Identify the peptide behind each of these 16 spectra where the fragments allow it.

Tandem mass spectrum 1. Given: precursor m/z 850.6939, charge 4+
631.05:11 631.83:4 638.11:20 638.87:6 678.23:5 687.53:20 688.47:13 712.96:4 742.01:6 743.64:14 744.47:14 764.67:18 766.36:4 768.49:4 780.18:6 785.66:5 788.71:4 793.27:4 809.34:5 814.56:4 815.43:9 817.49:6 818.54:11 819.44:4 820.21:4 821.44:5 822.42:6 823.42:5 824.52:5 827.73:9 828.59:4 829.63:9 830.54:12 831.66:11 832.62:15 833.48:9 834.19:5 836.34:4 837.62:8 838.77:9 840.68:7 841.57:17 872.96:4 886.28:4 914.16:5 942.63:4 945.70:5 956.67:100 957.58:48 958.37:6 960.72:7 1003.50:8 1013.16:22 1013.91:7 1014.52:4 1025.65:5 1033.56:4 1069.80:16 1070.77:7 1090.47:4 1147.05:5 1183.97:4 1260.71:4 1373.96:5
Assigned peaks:
| m/z | ion |
|---|---|
| 631.05 | b12++ |
| 638.11 | y20+++ |
| 687.53 | b13++ |
| 815.43 | b7-H2O |
| 956.67 | y20++ |
| 1013.16 | y21++ |
| 1033.56 | b9 |
| 1069.80 | y22++ |
| 1090.47 | b10 |
| 1260.71 | b12 |
Candidates: {"IQTTEEMTVGGILLPSSAQSKPQGGEVVAVGEGK isolated at M+2": "85%", "other": "15%"}
Monoisotopic mass: 3396.7447 Da
Matched intensity: 33%

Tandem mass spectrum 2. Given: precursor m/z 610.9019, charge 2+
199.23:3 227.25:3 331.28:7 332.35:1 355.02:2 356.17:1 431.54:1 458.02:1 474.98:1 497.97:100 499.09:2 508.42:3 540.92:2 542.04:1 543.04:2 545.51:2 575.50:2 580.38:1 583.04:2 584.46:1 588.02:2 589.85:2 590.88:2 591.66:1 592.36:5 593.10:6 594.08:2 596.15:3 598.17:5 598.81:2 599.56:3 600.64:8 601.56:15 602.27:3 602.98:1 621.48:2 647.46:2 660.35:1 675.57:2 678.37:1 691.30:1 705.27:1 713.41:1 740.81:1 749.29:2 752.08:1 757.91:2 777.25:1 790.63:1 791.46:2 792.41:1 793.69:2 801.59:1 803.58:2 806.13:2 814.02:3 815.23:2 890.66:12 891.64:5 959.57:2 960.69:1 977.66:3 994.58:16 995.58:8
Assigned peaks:
| m/z | ion |
|---|---|
| 199.23 | a2 |
| 227.25 | b2 |
| 331.28 | y3 |
| 497.97 | y10++ |
| 508.42 | b5 |
| 601.56 | p-H2O++ |
| 621.48 | b6 |
| 890.66 | b9 |
| 891.64 | b9 isotope |
| 994.58 | y10 |
| 995.58 | y10 isotope |
Candidates: {"LIPLALGLVSPK": "99%"}
Monoisotopic mass: 1219.7904 Da
Error: -0.9 ppm
Matched intensity: 61%
Termini: one end was not made by the enzyme

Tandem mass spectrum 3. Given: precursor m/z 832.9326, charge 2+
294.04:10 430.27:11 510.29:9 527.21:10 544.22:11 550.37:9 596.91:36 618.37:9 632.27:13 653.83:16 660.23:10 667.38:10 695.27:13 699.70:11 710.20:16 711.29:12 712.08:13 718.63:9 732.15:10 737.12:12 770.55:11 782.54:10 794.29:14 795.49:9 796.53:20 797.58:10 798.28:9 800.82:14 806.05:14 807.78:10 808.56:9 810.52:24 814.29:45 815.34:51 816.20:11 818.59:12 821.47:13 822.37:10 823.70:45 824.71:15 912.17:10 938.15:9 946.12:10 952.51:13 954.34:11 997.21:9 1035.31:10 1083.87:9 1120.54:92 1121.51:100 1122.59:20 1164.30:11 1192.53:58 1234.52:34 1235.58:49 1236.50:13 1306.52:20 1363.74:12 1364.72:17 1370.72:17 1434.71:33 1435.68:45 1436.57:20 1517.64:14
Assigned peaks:
| m/z | ion |
|---|---|
| 294.04 | y2 |
| 430.27 | b4 |
| 510.29 | y4 |
| 527.21 | b5-NH3 |
| 544.22 | b5 |
| 596.91 | y5 |
| 695.27 | b7-NH3 |
| 710.20 | y6 |
| 712.08 | b7 |
| 823.70 | p-H2O++ |
| 952.51 | y8 |
| 954.34 | b9 |
| 1120.54 | y10 |
| 1234.52 | y11 |
| 1363.74 | y12 |
| 1370.72 | b13 |
| 1434.71 | y13 |
| 1517.64 | b14 |
Candidates: {"TKAENPAIELSSEFK isolated at M+1": "99%"}
Monoisotopic mass: 1662.8465 Da
Matched intensity: 32%

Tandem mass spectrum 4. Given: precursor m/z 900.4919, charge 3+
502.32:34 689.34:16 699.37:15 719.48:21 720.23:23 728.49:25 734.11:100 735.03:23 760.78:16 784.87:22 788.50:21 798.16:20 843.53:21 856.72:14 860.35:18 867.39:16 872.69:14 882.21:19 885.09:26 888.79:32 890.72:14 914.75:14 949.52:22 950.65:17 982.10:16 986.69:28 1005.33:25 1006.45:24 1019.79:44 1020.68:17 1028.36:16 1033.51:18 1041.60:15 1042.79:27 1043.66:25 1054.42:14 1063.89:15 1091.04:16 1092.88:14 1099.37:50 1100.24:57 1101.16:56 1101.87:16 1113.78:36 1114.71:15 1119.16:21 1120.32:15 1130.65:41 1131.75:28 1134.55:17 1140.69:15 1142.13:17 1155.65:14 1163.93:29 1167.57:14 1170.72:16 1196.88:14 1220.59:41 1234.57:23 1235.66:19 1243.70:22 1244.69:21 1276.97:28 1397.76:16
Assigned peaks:
| m/z | ion |
|---|---|
| 502.32 | y4 |
| 719.48 | b14-H2O++ |
| 728.49 | y6 |
| 784.87 | b15++ |
| 843.53 | y7 |
| 1019.79 | y19++ |
| 1033.51 | b20-H2O++ |
| 1042.79 | b20++ |
| 1099.37 | b21++ |
| 1113.78 | y21++ |
| 1130.65 | y10 |
| 1131.75 | y10 isotope |
| 1220.59 | b23++ |
| 1243.70 | y11 |
| 1244.69 | y11 isotope |
| 1276.97 | b24++ |
Candidates: {"IVFLTSPNNPDGSLISEADLLEILK isolated at M+1": "90%"}
Monoisotopic mass: 2697.4477 Da
Matched intensity: 31%

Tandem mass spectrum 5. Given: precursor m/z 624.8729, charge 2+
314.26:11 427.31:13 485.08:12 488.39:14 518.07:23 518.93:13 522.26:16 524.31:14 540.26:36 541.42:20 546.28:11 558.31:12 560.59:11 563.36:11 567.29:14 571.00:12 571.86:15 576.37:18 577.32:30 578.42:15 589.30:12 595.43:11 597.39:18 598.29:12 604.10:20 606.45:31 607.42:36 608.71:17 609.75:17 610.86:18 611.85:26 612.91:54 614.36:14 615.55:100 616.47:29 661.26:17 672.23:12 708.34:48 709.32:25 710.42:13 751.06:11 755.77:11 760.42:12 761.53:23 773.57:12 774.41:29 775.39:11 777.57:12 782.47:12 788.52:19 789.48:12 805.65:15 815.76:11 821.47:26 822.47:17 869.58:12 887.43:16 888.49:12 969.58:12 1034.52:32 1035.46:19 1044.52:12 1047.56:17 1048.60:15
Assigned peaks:
| m/z | ion |
|---|---|
| 314.26 | b3 |
| 427.31 | b4 |
| 488.39 | y5 |
| 522.26 | b5-H2O |
| 524.31 | y10++ |
| 540.26 | b5 |
| 597.39 | b6 |
| 615.55 | p-H2O++ |
| 708.34 | y7 |
| 709.32 | y7 isotope |
| 760.42 | b7 |
| 821.47 | y8 |
| 822.47 | y8 isotope |
| 1044.52 | b10 |
| 1047.56 | y10 |
Candidates: {"TVLILGYGNIGK isolated at M+1": "99%"}
Monoisotopic mass: 1246.7285 Da
Matched intensity: 31%

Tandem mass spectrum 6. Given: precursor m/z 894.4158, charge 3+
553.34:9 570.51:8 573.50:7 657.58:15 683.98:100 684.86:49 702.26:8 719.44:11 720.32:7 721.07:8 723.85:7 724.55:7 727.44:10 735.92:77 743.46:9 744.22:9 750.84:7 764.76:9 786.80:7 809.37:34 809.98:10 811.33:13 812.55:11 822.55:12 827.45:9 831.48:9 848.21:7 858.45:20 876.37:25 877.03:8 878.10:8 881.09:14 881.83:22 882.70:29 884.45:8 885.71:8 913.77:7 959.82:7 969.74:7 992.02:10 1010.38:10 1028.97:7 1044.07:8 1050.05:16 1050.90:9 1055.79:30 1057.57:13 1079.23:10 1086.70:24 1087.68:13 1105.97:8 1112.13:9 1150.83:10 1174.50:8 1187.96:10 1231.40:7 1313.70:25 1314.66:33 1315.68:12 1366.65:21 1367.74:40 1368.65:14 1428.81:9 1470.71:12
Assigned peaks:
| m/z | ion |
|---|---|
| 553.34 | b5-NH3 |
| 570.51 | b5 |
| 657.58 | b13++ or b6 |
| 727.44 | b7-NH3 |
| 744.22 | b7 |
| 969.74 | y18++ |
| 1050.05 | b20++ |
| 1057.57 | b10 |
| 1105.97 | y21++ |
| 1174.50 | y10 |
| 1313.70 | b13 |
Candidates: {"DQNLVSSLAEGQAPPYMIIACCDSR": "80%", "other": "20%"}

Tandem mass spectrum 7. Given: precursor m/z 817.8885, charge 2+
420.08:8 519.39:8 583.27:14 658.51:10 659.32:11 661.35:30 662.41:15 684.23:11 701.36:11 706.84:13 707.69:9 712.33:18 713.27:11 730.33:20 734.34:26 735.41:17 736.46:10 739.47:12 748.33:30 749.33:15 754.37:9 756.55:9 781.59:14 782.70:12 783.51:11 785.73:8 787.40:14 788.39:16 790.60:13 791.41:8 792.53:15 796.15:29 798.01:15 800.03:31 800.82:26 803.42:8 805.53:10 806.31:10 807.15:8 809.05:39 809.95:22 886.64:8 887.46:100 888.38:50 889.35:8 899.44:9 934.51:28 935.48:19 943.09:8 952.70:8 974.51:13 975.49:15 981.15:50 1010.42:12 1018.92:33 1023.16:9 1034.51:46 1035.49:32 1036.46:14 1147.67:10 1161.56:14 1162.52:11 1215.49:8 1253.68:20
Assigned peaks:
| m/z | ion |
|---|---|
| 420.08 | y3 |
| 583.27 | b6-H2O |
| 661.35 | y6 |
| 662.41 | y6 isotope |
| 730.33 | b7-H2O |
| 748.33 | b7 |
| 749.33 | b7 isotope |
| 809.05 | p-H2O++ |
| 887.46 | y8 |
| 888.38 | y8 isotope |
| 974.51 | b9 |
| 1034.51 | y9 |
| 1035.49 | y9 isotope |
| 1147.67 | y10 |
| 1215.49 | b12 |
Candidates: {"PSESSLFPEPGSSWK": "90%"}
Monoisotopic mass: 1633.7624 Da
Error: +0.0 ppm
Matched intensity: 37%

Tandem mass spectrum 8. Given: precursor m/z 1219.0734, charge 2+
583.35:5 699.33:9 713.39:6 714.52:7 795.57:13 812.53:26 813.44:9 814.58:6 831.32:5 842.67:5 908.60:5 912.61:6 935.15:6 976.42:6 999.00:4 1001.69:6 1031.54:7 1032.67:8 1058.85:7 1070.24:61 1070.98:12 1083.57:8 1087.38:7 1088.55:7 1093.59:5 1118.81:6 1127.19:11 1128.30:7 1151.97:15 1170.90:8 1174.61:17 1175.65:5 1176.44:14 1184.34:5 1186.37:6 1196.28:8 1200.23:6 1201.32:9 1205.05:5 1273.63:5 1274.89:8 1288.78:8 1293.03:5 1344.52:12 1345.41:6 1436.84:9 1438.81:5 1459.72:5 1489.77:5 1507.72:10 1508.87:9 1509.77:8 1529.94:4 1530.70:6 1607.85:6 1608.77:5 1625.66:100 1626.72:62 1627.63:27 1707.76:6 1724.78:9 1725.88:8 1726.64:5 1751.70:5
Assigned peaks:
| m/z | ion |
|---|---|
| 583.35 | b6-NH3 |
| 713.39 | b7 |
| 795.57 | y6 or b8-NH3 |
| 812.53 | b8 |
| 813.44 | b8 isotope |
| 1070.24 | y19++ |
| 1093.59 | b11 |
| 1127.19 | y20++ |
| 1174.61 | y21-H2O++ |
| 1344.52 | y11 |
| 1345.41 | y11 isotope |
| 1438.81 | b14 |
| 1607.85 | y14-H2O |
| 1608.77 | y14-H2O isotope |
| 1625.66 | y14 |
| 1626.72 | y14 isotope |
| 1724.78 | y15 |
| 1725.88 | y15 isotope |
Candidates: {"AINPM[Oxidation]GLVPAIDDDGFYLFESH": "90%"}
Monoisotopic mass: 2436.1308 Da
Error: +0.6 ppm
Matched intensity: 52%
Termini: one end was not made by the enzyme

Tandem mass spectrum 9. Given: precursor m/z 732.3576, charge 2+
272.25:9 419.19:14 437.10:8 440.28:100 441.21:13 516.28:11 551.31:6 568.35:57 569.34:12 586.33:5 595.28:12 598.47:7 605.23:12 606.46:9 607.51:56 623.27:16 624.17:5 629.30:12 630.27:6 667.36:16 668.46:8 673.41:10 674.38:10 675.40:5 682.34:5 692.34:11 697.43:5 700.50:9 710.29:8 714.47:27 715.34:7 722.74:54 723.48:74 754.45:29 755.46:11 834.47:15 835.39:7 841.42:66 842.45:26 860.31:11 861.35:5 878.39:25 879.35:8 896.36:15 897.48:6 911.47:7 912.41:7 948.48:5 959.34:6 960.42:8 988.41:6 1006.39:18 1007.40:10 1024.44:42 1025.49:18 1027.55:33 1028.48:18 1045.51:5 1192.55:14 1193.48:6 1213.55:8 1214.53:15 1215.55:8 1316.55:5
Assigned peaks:
| m/z | ion |
|---|---|
| 272.25 | y2 |
| 419.19 | b3-H2O |
| 437.10 | b3 |
| 440.28 | y4 |
| 441.21 | y4 isotope |
| 551.31 | y5-NH3 |
| 568.35 | y5 |
| 569.34 | y5 isotope |
| 595.28 | a4 |
| 598.47 | y10-H2O++ |
| 605.23 | b4-H2O |
| 607.51 | y10++ |
| 623.27 | b4 |
| 624.17 | b4 isotope |
| 667.36 | y6 |
| 668.46 | y6 isotope |
| 682.34 | a5 |
| 692.34 | b5-H2O |
| 710.29 | b5 |
| 723.48 | p-H2O++ |
| 754.45 | y7 |
| 755.46 | y7 isotope |
| 841.42 | y8 |
| 842.45 | y8 isotope |
| 878.39 | b7-H2O |
| 879.35 | b7-H2O isotope |
| 896.36 | b7 |
| 897.48 | b7 isotope |
| 1006.39 | b8-H2O |
| 1024.44 | b8 |
| 1025.49 | b8 isotope |
| 1027.55 | y9 |
| 1028.48 | y9 isotope |
| 1192.55 | b10 |
| 1193.48 | b10 isotope |
| 1213.55 | y10 |
Candidates: {"YSWWSSVQPAPR": "99%"}
Monoisotopic mass: 1462.6993 Da
Error: +0.9 ppm
Matched intensity: 73%
Termini: one end was not made by the enzyme

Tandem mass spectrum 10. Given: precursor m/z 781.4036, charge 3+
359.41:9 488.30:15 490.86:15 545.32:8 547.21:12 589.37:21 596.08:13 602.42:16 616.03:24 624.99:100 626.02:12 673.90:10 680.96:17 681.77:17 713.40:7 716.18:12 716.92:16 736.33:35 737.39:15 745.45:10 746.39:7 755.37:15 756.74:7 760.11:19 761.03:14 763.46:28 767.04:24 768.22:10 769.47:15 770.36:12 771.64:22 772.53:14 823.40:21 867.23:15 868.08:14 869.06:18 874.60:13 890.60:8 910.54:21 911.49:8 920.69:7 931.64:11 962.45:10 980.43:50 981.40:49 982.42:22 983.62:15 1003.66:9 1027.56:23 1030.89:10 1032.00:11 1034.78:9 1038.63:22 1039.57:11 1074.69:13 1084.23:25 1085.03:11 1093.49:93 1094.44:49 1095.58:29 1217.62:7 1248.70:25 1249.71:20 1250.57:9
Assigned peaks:
| m/z | ion |
|---|---|
| 359.41 | y3 |
| 488.30 | y4 |
| 589.37 | y5 |
| 596.08 | b10++ |
| 624.99 | y12++ |
| 680.96 | b12++ |
| 681.77 | y13++ |
| 736.33 | y6 or b6 |
| 760.11 | b14++ |
| 823.40 | y7 |
| 867.23 | b7 |
| 910.54 | y8 |
| 911.49 | y8 isotope |
| 962.45 | b8-H2O |
| 980.43 | b8 |
| 1027.56 | b19++ |
| 1038.63 | y10 |
| 1039.57 | y10 isotope |
| 1084.23 | b20++ |
| 1093.49 | b9 |
| 1094.44 | b9 isotope |
| 1248.70 | y12 |
| 1249.71 | y12 isotope |
Candidates: {"LAM[Oxidation]QEFMILPIGASSFTEALR isolated at M+1": "65%", "LAMQEFM[Oxidation]ILPIGASSFTEALR isolated at M+1": "30%"}
Too few site-determining ions to place the modification firmly.

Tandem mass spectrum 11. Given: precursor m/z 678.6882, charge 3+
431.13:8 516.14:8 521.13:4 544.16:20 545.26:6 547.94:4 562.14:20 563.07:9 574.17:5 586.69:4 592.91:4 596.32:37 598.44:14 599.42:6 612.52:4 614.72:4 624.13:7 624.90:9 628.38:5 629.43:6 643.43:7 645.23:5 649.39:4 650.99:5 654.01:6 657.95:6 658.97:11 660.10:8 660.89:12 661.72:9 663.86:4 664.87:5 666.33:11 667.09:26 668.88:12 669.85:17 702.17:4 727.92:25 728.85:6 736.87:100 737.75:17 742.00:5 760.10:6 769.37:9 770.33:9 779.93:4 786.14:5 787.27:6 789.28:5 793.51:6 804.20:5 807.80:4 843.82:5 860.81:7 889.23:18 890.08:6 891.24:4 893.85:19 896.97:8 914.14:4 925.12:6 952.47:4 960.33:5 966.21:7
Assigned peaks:
| m/z | ion |
|---|---|
| 431.13 | y4 |
| 544.16 | y5 |
| 545.26 | y5 isotope |
| 562.14 | b5 |
| 563.07 | b5 isotope |
| 645.23 | y6 |
| 667.09 | b14++ |
| 702.17 | y7 |
| 727.92 | y16-H2O++ |
| 736.87 | y16++ |
| 769.37 | b8-H2O |
| 787.27 | b8 |
| 789.28 | y8 |
| 960.33 | y10 |
Candidates: {"YALTIPGATAN[Deamidated]GNSGTLVNAK": "85%", "YALTIPGATANGN[Deamidated]SGTLVNAK": "5%"}
Too few site-determining ions to place the modification firmly.
Monoisotopic mass: 2033.0429 Da
Error: -0.1 ppm
Matched intensity: 39%

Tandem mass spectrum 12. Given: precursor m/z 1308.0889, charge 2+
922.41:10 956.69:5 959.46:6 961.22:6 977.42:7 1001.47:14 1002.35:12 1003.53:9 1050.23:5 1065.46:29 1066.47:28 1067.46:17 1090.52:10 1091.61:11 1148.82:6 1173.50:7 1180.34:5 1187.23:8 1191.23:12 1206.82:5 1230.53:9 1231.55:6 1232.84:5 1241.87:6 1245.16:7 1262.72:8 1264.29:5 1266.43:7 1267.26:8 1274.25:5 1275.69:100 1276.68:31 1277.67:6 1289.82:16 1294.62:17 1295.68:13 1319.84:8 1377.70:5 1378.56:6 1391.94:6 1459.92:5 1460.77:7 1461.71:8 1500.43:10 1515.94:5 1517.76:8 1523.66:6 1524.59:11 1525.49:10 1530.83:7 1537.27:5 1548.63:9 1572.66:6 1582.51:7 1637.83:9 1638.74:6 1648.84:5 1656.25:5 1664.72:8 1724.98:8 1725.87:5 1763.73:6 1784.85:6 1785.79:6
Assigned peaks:
| m/z | ion |
|---|---|
| 959.46 | b8-H2O |
| 977.42 | b8 |
| 1065.46 | y9 |
| 1090.52 | b9 |
| 1173.50 | b10-H2O |
| 1180.34 | y10 |
| 1294.62 | y12 |
| 1295.68 | y12 isotope |
| 1523.66 | y14 |
| 1530.83 | b14-H2O |
| 1548.63 | b14 |
Candidates: {"ISEEEIEFLTQGGDPYSHESAM[Oxidation]K isolated at M+2": "90%"}
Monoisotopic mass: 2612.1588 Da
Matched intensity: 17%

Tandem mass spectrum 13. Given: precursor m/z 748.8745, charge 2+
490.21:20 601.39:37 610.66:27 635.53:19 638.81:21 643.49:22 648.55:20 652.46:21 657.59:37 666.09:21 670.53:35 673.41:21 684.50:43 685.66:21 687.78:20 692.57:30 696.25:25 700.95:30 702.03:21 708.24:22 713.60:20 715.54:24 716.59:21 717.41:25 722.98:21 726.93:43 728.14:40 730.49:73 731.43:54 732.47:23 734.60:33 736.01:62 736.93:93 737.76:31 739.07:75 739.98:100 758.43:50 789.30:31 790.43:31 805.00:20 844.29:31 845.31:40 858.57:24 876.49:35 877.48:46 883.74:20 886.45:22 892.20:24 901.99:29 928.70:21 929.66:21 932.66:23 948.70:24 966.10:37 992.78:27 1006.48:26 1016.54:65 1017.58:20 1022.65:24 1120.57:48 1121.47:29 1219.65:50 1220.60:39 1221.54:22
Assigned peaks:
| m/z | ion |
|---|---|
| 490.21 | y4 |
| 739.07 | p-H2O++ |
| 789.30 | y7 |
| 858.57 | y8-H2O |
| 876.49 | y8 |
| 1006.48 | b9 |
| 1120.57 | y10 |
| 1121.47 | y10 isotope |
| 1219.65 | y11 |
| 1220.60 | y11 isotope |
Candidates: {"FEVDESGEIMVLK isolated at M+1": "98%"}
Monoisotopic mass: 1494.7276 Da
Matched intensity: 18%

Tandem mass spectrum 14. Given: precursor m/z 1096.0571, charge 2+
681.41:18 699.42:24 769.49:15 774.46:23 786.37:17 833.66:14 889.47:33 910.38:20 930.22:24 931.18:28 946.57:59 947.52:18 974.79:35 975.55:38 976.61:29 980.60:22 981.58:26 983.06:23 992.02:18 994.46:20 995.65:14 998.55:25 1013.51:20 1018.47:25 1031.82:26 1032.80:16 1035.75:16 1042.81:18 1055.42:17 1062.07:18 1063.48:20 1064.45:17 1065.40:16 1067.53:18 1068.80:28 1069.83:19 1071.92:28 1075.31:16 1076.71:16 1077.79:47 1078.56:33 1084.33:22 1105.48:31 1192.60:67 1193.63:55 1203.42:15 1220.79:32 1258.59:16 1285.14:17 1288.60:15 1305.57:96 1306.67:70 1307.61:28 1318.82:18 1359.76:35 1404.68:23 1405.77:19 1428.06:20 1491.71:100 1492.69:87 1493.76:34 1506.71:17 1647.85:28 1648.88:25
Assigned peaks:
| m/z | ion |
|---|---|
| 681.41 | b8-H2O |
| 699.42 | b8 |
| 774.46 | y6 |
| 786.37 | b9 |
| 889.47 | y7 |
| 946.57 | y17++ |
| 980.60 | b11-H2O |
| 998.55 | b11 |
| 1018.47 | y8 |
| 1067.53 | b12-H2O |
| 1105.48 | y9 |
| 1192.60 | y10 |
| 1193.63 | y10 isotope |
| 1288.60 | y11-NH3 |
| 1305.57 | y11 |
| 1306.67 | y11 isotope |
| 1404.68 | y12 |
| 1405.77 | y12 isotope |
| 1491.71 | y13 |
| 1492.69 | y13 isotope |
| 1647.85 | y15 |
| 1648.88 | y15 isotope |
Candidates: {"GALGPFGVSVLSSEDLQEQTR isolated at M+1": "99%"}
Monoisotopic mass: 2189.0964 Da
Matched intensity: 48%

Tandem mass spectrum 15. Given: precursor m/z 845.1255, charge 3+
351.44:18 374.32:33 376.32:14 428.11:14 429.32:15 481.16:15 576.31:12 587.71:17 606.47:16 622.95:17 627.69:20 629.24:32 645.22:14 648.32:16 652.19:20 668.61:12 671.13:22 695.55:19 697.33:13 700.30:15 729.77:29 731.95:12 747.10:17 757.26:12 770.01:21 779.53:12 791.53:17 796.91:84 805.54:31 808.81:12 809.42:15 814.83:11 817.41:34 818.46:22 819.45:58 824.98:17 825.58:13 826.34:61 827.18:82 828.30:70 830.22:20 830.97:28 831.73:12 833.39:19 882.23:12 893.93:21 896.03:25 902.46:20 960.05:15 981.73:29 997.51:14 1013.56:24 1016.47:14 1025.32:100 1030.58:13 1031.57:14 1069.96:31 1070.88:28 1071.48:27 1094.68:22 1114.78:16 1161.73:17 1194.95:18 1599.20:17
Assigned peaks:
| m/z | ion |
|---|---|
| 376.32 | y4 |
| 576.31 | y6 |
| 645.22 | y14++ |
| 809.42 | y17++ |
| 817.41 | y9 |
| 818.46 | y9 isotope |
| 893.93 | b18++ |
| 997.51 | b10-H2O |
| 1013.56 | y11-H2O or b21-H2O++ |
| 1031.57 | y11 |
| 1069.96 | b22-H2O++ |
| 1114.78 | b23++ |
Candidates: {"GLDM[Oxidation]VVTALVNDTVGTLAVASLAASK isolated at M+1": "65%", "other": "35%"}

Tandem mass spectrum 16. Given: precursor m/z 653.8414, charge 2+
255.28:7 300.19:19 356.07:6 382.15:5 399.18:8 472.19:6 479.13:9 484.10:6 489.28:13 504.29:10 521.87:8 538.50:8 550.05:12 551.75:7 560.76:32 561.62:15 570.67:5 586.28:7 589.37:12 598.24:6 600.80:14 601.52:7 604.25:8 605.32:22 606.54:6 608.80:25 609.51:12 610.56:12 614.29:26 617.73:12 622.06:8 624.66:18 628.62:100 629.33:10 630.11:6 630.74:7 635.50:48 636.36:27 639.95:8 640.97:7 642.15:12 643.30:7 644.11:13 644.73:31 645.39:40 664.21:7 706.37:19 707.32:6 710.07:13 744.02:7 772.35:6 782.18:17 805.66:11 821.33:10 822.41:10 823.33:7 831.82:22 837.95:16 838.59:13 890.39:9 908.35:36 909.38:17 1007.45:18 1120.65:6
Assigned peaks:
| m/z | ion |
|---|---|
| 300.19 | b3 |
| 399.18 | y3 or b4 |
| 504.29 | y9++ |
| 551.75 | y10-H2O++ |
| 560.76 | y10++ |
| 644.73 | p-H2O++ |
| 706.37 | y6 |
| 707.32 | y6 isotope |
| 821.33 | y7 |
| 890.39 | b9-H2O or y8-H2O |
| 908.35 | y8 |
| 909.38 | y8 isotope |
| 1007.45 | y9 |
| 1120.65 | y10 |
Candidates: {"SVLVSN[Deamidated]GHLHDK": "98%"}
Monoisotopic mass: 1305.6677 Da
Error: +0.4 ppm
Matched intensity: 24%

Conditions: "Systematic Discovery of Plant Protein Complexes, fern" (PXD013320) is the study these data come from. The sample comes from Ceratopteris richardii. Native protein complexes of fern (Ceratopteris richardii) frond extract were separated by size exclusion chromatography to profile co-fractionating proteins. Runs are consecutive fractions of a single separation, with no treatment comparison. Proteins were digested with trypsin. Analysis was carried out on Orbitrap Fusion. The fragment scans are low resolution (about ±0.5 m/z).